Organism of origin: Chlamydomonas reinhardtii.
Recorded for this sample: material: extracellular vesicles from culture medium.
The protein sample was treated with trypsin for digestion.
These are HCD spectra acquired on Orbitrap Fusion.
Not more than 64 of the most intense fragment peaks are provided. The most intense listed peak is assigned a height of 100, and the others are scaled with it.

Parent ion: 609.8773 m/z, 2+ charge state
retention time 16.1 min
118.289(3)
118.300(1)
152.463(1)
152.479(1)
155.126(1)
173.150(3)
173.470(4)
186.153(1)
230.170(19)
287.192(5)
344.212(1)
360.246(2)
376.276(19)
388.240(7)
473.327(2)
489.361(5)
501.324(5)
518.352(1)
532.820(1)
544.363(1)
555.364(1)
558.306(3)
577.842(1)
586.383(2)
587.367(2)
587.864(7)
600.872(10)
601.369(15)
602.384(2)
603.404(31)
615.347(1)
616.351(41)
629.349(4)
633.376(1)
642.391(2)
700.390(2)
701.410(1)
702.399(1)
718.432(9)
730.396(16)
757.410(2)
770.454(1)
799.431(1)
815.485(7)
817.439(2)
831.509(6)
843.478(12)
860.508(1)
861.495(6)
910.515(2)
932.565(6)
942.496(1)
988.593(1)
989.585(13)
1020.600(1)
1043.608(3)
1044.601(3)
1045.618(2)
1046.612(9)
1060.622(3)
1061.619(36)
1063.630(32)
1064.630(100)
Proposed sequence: (tmt)-GTLDNIK(tmt)
Match confidence: secure, 99%
Modified residues: a TMT 6/10/11-plex tag on the N-terminus and a TMT 6/10/11-plex tag on K7
Elemental formula: C48[13C]8H97N11[15N]2O16
Explained intensity: 45%
Bonds covered: 6 of 6
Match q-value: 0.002
Protein: Uncharacterized protein (CHLRE_09g396213v5, A8J0E4)
Taxon: Chlamydomonas reinhardtii
Precursor neutral mass: 1217.740 Da
Residues the ladder does not order: none
What each peak is:
* 230.170 = intact tag
* 287.192 = b1
* 360.246 = a2
* 376.276 = y1
* 388.240 = b2
* 473.327 = a3
* 489.361 = y2
* 501.324 = b3
* 586.383 = y3-NH3
* 600.872 = precursor-H2O++
* 601.369 = precursor-NH3++
* 603.404 = y3
* 616.351 = b4
* 701.410 = y4-NH3
* 702.399 = a5
* 718.432 = y4
* 730.396 = b5
* 815.485 = a6
* 831.509 = y5
* 843.478 = b6
* 932.565 = y6